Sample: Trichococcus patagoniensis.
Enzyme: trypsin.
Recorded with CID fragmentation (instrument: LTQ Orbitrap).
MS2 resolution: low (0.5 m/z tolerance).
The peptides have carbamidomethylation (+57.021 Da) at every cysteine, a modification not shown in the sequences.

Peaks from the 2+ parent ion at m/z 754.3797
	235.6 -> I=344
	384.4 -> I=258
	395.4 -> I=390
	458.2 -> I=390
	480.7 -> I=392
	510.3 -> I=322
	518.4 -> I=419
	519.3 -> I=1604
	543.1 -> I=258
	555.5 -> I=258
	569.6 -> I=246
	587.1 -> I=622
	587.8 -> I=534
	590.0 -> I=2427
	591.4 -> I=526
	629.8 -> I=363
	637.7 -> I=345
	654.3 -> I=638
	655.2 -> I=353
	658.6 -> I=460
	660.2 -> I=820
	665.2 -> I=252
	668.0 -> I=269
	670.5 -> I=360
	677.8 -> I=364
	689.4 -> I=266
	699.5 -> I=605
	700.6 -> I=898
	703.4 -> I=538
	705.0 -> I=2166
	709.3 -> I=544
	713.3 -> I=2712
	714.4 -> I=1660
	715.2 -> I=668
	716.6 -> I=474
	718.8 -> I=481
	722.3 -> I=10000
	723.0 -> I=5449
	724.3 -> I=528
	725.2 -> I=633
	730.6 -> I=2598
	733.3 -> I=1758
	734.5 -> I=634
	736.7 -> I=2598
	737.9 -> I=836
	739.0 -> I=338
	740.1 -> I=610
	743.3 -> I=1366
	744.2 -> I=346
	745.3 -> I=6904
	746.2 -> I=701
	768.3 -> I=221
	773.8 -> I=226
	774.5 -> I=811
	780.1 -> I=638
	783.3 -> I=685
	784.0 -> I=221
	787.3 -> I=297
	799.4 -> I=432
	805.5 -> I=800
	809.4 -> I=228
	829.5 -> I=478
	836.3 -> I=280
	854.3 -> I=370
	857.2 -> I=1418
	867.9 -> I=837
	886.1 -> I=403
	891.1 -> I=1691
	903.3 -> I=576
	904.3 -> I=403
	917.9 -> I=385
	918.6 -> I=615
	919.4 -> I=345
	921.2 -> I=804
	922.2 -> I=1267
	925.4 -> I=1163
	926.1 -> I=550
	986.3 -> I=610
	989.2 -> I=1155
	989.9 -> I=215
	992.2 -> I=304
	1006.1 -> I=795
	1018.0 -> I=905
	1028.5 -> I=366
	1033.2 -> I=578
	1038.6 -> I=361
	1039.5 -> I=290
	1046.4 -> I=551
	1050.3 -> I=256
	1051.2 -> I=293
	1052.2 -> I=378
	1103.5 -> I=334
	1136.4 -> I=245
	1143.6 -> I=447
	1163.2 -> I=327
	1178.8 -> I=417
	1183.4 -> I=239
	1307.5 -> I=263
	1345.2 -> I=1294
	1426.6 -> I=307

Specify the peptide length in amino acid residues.
Residue count: 15.

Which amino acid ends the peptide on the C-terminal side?
Lysine, symbol K.

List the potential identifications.
VTEKEM(ox)ALAGGNGSK
Certainty: 0.99

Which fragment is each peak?
458.2 b4; 519.3 y6; 587.1 b5; 590.0 y7; 705.0 y14++; 745.3 prec-H2O++; 787.3 b7-H2O; 903.3 y10-H2O; 921.2 y10; 989.2 b9; 1046.4 b10; 1050.3 y11; 1103.5 b11; 1307.5 y13

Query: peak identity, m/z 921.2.
Assignment for m/z 921.2: y10, i.e. the last 10 residues (MALAGGNGSK), charge 1+.

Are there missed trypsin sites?
Yes: after K4 (1 in all).

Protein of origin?
Glutamate 5-kinase (proB, A0A2T5IFU8), residues 205 to 219.

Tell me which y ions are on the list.
y6, y7, y10, y11, y13 and y14.